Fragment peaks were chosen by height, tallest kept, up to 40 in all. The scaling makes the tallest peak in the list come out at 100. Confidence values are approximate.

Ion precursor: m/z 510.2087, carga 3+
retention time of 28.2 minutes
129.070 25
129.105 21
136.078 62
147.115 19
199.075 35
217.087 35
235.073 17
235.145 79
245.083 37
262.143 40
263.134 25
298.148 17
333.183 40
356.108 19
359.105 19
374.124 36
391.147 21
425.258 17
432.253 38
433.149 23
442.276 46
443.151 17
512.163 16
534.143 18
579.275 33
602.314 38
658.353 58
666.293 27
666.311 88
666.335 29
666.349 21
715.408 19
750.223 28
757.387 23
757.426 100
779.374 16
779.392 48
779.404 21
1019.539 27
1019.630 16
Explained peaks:
147.115,y(1)+ +K
262.143,y(2)+ +D
333.183,y(3)+ +A
432.253,y(4)+ +V
579.275,y(5)+ +M(+15.99)
666.311,y(6)+ +S
779.392,y(7)+ +L
374.124,b(3)+ +DEE
534.143,b(4)+ +C(+57.02)
750.223,b(6)+ +SE
602.314,y(6)-CH4SO+
356.108,b(3)-H2O+
217.087,a(2)+
Top candidate: DEEC(+57.02)SELSM(+15.99)VADK - 0.99
Modifications: carbamidomethylation on C4 and oxidation on M9
Theoretical neutral mass: 1527.6069 Da
Mass error: -1.7 ppm
Matched intensity: 37%
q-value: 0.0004
Observed mass: 1527.604 Da

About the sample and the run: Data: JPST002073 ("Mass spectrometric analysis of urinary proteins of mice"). The origin of the sample is Mus musculus. The study identifies urinary proteins that rise when proximal tubular endocytic uptake via megalin is lost. Urine from conditional megalin knockout mice was compared with control mice, and urine from cilastatin-treated C57BL/6J mice with vehicle-treated mice, with four mice per group and two injections per sample. Recorded for this sample: material: urine. Protease: trypsin. Acquisition was done on TripleTOF 5600.